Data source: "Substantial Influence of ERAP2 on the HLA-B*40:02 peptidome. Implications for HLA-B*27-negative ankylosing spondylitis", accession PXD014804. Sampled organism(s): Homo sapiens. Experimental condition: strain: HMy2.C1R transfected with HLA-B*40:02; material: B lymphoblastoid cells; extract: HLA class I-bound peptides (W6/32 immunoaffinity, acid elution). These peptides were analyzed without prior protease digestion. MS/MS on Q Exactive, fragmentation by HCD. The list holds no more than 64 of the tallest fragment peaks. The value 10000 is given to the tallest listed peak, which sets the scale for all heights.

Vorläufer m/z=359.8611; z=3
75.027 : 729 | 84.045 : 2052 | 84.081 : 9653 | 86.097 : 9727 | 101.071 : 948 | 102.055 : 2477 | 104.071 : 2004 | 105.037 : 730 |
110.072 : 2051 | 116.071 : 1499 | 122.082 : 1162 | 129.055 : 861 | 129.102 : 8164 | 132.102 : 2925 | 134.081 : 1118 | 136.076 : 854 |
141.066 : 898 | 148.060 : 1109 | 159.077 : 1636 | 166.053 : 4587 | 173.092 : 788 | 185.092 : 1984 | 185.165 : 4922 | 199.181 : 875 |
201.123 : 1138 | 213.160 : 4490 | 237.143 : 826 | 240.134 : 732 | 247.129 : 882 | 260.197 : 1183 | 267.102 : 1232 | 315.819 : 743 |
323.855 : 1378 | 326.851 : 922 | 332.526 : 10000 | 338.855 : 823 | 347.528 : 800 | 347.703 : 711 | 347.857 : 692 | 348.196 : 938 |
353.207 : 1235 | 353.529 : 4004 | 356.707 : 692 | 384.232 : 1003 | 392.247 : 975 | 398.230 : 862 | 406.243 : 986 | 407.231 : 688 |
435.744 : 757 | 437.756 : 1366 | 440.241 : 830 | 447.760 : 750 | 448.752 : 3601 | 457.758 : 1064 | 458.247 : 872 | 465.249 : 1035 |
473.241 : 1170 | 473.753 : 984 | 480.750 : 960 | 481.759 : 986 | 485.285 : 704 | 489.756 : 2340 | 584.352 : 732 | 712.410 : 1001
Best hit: VERAKQVTM(+15.99)
Estimated confidence: highly likely
Other candidates: none
Mods: oxidation on M9 | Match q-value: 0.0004 | Measured neutral mass: 1076.561 Da | Stretches of unproven order: E2-K5
What each peak is: Imm-E-H2O 84.045, Imm-K-NH3 84.081, Imm-Q 101.071, Imm-E 102.055, y1 166.053, a2 201.123, y2 267.102, b6-H2O++ 347.703, b6-NH3++ 348.196, b6++ 356.707, b7++ 406.243, b8-H2O++ 447.760, y8-CH4SO++ 457.758, y8-H2O++ 480.750, y8++ 489.756, b5 584.352, b6 712.410